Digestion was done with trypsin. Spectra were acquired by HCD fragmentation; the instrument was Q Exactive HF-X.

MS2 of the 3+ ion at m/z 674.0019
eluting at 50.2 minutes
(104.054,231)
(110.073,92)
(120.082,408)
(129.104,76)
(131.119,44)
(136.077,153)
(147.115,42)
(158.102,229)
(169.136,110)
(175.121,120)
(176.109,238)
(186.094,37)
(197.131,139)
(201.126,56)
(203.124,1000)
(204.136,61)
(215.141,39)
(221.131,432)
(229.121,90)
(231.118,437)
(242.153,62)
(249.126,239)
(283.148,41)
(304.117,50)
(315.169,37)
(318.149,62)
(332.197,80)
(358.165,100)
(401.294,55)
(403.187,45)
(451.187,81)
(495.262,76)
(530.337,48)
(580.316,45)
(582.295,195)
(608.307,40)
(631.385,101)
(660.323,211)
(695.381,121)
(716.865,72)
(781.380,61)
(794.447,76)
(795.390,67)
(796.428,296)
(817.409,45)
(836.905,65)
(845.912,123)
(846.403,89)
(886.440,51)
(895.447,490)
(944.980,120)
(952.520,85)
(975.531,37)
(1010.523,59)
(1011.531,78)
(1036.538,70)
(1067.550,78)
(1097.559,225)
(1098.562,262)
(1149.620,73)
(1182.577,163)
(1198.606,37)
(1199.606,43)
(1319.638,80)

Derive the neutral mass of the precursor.
Taking the proton mass 1.00728 off the m/z and then multiplying by 3 gives 2018.984 Da.

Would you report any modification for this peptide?
None to report.

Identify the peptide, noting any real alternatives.
MVVEELHDDGTYTELIR
Match probability: 99%
Not ruled out: -

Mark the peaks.
175.121 [y1], 401.294 [y3], 530.337 [y4], 631.385 [y5], 794.447 [y6], 952.520 [y8], 1067.550 [y9], 1182.577 [y10], 1319.638 [y11], 660.323 [y11++], 716.865 [y12++], 781.380 [y13++], 845.912 [y14++], 895.447 [y15++], 944.980 [y16++], 231.118 [b2], 836.905 [y14-H2O++], 886.440 [y15-H2O++], 203.124 [a2], 201.126 [internal-VE-CO], 229.121 [internal-VE], 358.165 [internal-VEE], 104.054 [M immonium], 110.073 [H immonium], 136.077 [Y immonium]
Likely co-fragmented peptide: FTSDVTLSYQGK [z=2] - 147.115 [y1], 204.136 [y2], 249.126 [b2], 332.197 [y3], 451.187 [b4], 495.262 [y4], 582.295 [y5], 695.381 [y6], 796.428 [y7], 1010.523 [y9], 1097.559 [y10], 1198.606 [y11]